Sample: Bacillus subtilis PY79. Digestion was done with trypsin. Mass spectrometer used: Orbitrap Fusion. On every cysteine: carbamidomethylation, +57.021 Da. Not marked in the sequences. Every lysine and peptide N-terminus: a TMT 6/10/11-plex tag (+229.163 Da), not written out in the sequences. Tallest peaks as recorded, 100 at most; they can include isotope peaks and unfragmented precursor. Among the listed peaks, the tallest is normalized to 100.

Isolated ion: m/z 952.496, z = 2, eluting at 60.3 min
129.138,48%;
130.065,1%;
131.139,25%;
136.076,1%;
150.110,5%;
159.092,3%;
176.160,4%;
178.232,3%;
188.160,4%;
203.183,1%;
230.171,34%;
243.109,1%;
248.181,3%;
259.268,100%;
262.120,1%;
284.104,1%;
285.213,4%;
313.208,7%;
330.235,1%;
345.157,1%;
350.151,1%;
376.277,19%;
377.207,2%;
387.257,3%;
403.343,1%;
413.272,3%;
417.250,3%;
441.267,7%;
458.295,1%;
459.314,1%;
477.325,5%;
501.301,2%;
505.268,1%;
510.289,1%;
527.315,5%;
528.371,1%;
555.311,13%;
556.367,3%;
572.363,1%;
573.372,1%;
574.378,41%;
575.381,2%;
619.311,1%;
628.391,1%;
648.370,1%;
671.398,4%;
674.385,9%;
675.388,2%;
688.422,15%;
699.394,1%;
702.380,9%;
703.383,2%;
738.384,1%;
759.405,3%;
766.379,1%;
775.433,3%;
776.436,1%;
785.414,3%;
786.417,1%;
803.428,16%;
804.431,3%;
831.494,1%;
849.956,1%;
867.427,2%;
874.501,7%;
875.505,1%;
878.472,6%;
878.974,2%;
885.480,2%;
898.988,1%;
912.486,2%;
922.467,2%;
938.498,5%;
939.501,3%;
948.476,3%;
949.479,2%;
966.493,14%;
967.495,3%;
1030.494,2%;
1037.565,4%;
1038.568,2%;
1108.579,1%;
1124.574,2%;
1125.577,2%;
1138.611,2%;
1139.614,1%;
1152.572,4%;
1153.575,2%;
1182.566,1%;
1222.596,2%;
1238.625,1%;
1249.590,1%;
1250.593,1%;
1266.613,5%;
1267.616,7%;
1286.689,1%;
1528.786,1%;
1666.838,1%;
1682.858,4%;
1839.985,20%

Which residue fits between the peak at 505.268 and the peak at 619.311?
Delta = 114.043; match: asparagine (N) (residue mass 114.043).

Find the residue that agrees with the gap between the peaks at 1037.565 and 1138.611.
With a residue mass of 101.048, threonine (T) matches the gap of 101.046.

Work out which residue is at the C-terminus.
The residue is lysine (K).

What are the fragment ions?
y1 +K at 376.277 | y2 +T at 477.325 | y3 +P at 574.378 | y4 +N at 688.422 | y5 +W at 874.501 | y6 +Y at 1037.565 | y7 +T at 1138.611 | b1 +M(ox) at 377.207 | b2 +Q at 505.268 | b3 +N at 619.311 | b4 +F at 766.379 | b5 +T at 867.427 | b6 +Y at 1030.494 | y2-18 at 459.314 | y3-18 at 556.367 | y4-17 at 671.398 | b2-64 at 441.267 | b3-64 at 555.311 | b4-64 at 702.380 | b5-64 at 803.428 | b6-64 at 966.493 | b7-64 at 1152.572 | b8-64 at 1266.613 | a4 at 738.384 | Imm-Y at 136.076 | Imm-W at 159.092 | tag ion at 230.171 | reporter ion at 129.138 | reporter ion at 131.139 | y3 iso1 at 575.381 | b4-64 iso1 at 703.383 | b5-64 iso1 at 804.431 | y5 iso1 at 875.505 | b6-64 iso1 at 967.495 | y6 iso1 at 1038.568 | y7 iso1 at 1139.614 | b7-64 iso1 at 1153.575 | b8-64 iso1 at 1267.616

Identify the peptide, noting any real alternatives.
M(ox)QNFTYWNPTK
Chance of being right: 99%

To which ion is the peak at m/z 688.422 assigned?
Identity of m/z 688.422: y4 - the last 4 residues (NPTK), charge 1+.

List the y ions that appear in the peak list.
y1, y2, y3, y4, y5, y6 and y7.

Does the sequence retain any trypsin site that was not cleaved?
No missed cleavages.